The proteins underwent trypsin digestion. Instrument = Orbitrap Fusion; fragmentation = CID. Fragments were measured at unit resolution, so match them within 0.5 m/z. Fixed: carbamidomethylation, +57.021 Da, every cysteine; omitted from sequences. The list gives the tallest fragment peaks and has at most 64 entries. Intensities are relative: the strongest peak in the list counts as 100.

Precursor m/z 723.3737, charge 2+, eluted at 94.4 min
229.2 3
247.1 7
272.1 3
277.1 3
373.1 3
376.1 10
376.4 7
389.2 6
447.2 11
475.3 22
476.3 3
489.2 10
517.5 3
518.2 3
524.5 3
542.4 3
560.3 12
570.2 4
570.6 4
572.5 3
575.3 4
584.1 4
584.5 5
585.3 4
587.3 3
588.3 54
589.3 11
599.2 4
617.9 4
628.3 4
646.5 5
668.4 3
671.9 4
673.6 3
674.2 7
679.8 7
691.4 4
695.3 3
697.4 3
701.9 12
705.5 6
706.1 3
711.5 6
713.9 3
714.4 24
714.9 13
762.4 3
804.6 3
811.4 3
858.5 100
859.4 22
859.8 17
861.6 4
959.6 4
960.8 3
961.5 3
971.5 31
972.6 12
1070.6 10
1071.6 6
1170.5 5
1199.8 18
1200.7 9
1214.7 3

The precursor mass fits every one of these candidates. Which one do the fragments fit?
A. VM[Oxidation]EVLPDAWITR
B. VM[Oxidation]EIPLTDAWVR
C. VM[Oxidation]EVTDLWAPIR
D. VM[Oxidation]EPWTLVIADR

Candidate A.

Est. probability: 99%
Assigned peaks: y7 (858.5), b5 (588.3), y8 (971.5), parent-H2O 2+ (714.4), b4 (475.3), y7 M+1 (859.4), y10 (1199.8), a5 (560.3), y8 M+1 (972.6), a4 (447.2), b5 M+1 (589.3), b3 (376.1), y9 (1070.6), y10 M+1 (1200.7), b2 (247.1), y9 M+1 (1071.6), y3 (389.2), b10 (1170.5), y5 (646.5), y4 (575.3), b5-H2O (570.2), y5-H2O (628.3), b4 M+1 (476.3), b2-H2O (229.2)